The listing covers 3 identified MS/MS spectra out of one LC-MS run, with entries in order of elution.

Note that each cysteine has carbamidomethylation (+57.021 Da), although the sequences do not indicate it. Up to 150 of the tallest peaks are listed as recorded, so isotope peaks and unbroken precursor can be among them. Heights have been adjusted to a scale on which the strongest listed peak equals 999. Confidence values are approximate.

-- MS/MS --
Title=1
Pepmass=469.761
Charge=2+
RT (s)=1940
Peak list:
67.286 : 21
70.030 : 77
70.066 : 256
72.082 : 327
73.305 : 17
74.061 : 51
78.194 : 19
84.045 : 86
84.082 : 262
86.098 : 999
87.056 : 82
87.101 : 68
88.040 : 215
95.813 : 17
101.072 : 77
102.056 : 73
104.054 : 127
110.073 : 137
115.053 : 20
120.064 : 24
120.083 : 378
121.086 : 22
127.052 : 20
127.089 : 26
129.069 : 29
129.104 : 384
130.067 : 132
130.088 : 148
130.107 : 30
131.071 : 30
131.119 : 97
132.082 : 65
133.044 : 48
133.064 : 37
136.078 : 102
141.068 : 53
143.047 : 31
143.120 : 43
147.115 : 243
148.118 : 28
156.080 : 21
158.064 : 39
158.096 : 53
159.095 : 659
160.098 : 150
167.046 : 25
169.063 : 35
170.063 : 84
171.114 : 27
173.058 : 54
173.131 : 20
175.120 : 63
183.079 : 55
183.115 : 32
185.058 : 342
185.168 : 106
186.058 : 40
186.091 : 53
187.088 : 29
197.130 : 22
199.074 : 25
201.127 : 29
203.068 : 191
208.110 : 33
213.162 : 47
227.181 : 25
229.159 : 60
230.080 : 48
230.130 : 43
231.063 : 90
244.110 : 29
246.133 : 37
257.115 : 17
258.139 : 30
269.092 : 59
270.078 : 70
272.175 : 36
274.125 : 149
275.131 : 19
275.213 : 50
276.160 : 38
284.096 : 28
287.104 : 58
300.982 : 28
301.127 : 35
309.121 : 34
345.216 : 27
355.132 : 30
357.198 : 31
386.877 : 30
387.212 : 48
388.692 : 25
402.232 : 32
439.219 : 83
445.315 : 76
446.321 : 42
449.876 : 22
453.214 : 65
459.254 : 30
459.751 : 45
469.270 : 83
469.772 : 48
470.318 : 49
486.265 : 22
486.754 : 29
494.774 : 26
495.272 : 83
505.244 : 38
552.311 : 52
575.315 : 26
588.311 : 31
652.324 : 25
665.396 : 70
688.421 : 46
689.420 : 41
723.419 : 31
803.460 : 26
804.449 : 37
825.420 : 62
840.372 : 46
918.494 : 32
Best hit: LCILYEK, high
Mods: only the fixed ones | Measured neutral mass: 937.507 Da
Fragment matches: 86.098 [L/I immonium], 129.104 [y1-H2O], 84.082 [K-NH3 immonium], 147.115 [y1], 274.125 [b2], 130.088 [y1-NH3], 136.078 [Y immonium], 84.045 [E-H2O immonium], 102.056 [E immonium], 665.396 [y5], 87.101 [L/I immonium iso1], 552.311 [y4], 133.044 [C(cam) immonium], 387.212 [b3], 276.160 [y2], 246.133 [a2], 130.107 [y1-H2O iso1], 148.118 [y1 iso1], 275.131 [b2 iso1]

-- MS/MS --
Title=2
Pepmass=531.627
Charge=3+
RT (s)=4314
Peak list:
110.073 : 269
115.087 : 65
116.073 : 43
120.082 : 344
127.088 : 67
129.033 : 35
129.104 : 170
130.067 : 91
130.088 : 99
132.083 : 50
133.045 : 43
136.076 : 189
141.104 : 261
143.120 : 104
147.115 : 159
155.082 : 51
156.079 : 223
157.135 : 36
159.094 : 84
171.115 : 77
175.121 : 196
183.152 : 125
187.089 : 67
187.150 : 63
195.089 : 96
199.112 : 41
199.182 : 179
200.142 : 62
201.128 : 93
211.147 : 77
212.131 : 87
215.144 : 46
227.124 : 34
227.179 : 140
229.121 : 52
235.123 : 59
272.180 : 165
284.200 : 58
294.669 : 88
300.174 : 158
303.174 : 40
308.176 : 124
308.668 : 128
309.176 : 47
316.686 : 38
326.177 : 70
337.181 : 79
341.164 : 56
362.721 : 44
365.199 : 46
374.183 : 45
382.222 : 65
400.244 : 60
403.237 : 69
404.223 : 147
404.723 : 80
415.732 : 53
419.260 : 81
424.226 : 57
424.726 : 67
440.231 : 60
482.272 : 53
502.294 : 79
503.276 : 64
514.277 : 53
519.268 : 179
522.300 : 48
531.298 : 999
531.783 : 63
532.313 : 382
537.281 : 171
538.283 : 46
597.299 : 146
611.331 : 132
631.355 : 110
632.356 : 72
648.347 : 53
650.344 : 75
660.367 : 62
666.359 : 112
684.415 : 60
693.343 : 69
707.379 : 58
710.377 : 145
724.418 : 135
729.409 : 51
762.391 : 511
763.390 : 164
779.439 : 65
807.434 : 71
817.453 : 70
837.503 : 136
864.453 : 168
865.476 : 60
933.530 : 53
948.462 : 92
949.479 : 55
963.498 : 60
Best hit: NPHGIPLGPLDFSTK, very high
Mods: none | Measured neutral mass: 1591.859 Da
Fragment matches: 120.082 [F immonium], 110.073 [H immonium], 519.268 [b5], 129.104 [y1-H2O], 864.453 [y8], 147.115 [y1], 404.223 [y7(2+)], 597.299 [y5], 710.377 [y6], 308.668 [b6(2+)], 308.176 [int HGI], 130.088 [y1-NH3], 159.094 [y3-H2O(2+)], 404.723 [y7(2+) iso1], 807.434 [y7], 326.177 [int PLD], 693.343 [y6-NH3], 865.476 [b9-H2O], 424.226 [y8-NH3(2+)], 482.272 [y4], 729.409 [b7], 309.176 [int HGI iso1], 116.073 [y2-NH3(2+)]

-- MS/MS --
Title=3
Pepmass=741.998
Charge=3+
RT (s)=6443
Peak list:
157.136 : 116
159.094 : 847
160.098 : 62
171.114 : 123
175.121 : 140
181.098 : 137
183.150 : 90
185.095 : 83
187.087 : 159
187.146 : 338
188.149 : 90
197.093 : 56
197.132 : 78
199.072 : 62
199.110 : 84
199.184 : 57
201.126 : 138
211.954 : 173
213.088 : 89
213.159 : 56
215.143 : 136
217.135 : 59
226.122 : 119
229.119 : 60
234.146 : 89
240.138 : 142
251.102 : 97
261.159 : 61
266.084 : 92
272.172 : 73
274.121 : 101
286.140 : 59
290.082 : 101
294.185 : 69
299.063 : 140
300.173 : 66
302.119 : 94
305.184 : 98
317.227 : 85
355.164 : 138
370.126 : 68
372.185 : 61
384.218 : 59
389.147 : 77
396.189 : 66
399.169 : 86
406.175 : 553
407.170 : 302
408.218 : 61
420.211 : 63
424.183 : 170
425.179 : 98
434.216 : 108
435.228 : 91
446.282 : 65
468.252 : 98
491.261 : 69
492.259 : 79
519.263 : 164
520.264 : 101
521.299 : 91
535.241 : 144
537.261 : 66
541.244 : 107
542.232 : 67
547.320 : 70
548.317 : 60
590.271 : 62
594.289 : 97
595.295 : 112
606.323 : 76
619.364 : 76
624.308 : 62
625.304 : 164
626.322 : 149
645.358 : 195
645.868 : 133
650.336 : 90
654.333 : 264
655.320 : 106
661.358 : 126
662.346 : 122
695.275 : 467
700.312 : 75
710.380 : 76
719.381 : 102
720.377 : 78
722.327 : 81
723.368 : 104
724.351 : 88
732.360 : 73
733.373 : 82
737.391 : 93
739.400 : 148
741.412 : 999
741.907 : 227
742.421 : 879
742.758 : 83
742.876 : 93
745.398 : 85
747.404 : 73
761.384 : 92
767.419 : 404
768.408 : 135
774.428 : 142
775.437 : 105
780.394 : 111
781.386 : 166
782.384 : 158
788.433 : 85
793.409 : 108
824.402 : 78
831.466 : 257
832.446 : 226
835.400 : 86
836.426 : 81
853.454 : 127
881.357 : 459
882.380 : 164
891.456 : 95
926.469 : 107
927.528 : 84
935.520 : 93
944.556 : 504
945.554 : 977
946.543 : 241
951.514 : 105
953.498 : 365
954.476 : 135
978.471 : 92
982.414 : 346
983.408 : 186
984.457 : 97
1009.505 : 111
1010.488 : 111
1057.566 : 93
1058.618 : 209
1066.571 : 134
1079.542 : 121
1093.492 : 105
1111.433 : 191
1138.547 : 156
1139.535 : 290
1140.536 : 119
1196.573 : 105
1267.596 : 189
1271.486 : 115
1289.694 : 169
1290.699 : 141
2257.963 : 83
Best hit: LPQEWLWCETWCDDASK, very high
Mods: only the fixed ones | Measured neutral mass: 2222.972 Da
Fragment matches: 159.094 [W immonium], 695.275 [y6], 881.357 [y7], 767.419 [b6], 953.498 [b7], 982.414 [y8], 654.333 [b5], 535.241 [y5], 355.164 [int PQE], 1271.486 [y10], 541.244 [int PQEW], 305.184 [y3], 468.252 [b4], 183.150 [a2], 234.146 [y2], 420.211 [y4], 160.098 [W immonium iso1]

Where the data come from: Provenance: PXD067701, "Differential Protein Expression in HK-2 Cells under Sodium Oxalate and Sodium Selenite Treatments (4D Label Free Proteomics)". Species sampled: Homo sapiens. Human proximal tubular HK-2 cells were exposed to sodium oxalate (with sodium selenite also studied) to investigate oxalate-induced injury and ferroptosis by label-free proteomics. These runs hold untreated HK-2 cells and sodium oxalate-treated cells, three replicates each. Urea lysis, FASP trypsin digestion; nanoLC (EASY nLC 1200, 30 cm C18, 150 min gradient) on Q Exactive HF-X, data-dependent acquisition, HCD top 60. Protein digestion was performed with trypsin. How were the ions fragmented? By HCD.